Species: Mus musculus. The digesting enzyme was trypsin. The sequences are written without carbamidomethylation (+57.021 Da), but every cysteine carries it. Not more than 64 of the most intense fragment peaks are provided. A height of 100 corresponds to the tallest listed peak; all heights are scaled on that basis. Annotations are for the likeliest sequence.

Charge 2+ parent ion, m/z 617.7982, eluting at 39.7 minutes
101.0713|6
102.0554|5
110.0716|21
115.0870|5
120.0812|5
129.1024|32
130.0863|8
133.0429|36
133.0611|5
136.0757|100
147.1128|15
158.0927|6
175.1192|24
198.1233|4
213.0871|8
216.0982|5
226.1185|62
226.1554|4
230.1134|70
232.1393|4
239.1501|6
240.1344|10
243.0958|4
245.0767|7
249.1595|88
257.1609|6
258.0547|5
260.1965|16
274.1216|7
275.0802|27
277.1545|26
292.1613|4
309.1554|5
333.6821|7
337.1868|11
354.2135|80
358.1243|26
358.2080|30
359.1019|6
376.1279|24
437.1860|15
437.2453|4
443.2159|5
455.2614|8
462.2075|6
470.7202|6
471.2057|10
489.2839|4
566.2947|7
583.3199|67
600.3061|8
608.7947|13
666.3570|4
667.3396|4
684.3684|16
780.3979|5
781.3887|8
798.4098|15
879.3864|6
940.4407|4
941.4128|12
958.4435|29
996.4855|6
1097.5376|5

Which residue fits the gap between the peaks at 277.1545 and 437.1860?
The two peaks differ by 160.0315; this matches cysteine (C) with carbamidomethylation, residue mass 160.0306.

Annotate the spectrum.
y1+ +N = 133.0611, y2+ +P = 230.1134, y3+ +K = 358.2080, y5+ +PQ = 583.3199, y5++ = 292.1613, y6+ +T = 684.3684, y7+ +N = 798.4098, y8+ +C = 958.4435, b2+ +YL = 277.1545, b3+ +C = 437.1860, y2-NH3+ = 213.0871, y5-NH3+ = 566.2947, y6-H2O+ = 666.3570, y6-NH3+ = 667.3396, y6-H2O++ = 333.6821, y7-H2O+ = 780.3979, y7-NH3+ = 781.3887, y8-NH3+ = 941.4128, y8-H2O++ = 470.7202, y8-NH3++ = 471.2057, a2+ = 249.1595, precursor-H2O++ = 608.7947, internal-PQ-CO = 198.1233, internal-NT = 216.0982, internal-PQ = 226.1185, internal-KP = 226.1554, internal-QK = 257.1609, internal-LC = 274.1216, internal-CN = 275.0802, internal-PQK = 354.2135, internal-CNT = 376.1279, internal-TPQK = 455.2614, imm(Q) = 101.0713, imm(C(cam)) = 133.0429, imm(Y) = 136.0757

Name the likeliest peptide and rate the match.
YLCNTPQKPN [0.99]

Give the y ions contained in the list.
y1, y2, y3, y5, y6, y7 and y8.

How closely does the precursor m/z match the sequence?
The deviation from the calculated m/z of 617.7979 is +0.5 ppm.